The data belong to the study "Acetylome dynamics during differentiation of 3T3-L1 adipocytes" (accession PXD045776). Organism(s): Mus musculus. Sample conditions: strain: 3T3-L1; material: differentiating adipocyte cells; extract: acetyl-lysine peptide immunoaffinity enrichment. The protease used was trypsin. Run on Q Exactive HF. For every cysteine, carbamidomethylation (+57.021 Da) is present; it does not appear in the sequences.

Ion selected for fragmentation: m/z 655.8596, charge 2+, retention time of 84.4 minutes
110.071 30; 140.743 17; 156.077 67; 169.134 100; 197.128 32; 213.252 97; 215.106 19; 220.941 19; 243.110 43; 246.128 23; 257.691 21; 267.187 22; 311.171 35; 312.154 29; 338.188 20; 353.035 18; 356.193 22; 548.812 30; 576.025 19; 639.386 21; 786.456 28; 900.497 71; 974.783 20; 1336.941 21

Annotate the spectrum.
y1 +H: 156.08
y2 +S: 243.11
y3 +L: 356.19
y5 +K[Acetyl]L: 639.39
y6 +F: 786.46
y7 +N: 900.50
y9(2+) +PV: 548.81
b2 +VD: 215.11
b3 +P: 312.15
y3-18: 338.19
int. PV-28: 169.13
int. PV: 197.13
int. PVN: 311.17
imm. H: 110.07

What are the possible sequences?
VDPVNFK[Acetyl]LLSH
Match confidence: 99%

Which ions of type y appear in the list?
y1, y2, y3, y5, y6, y7 and y9.

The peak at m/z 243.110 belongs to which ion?
The m/z 243.110 peak is y2, meaning the last 2 residues (SH), charge 1+.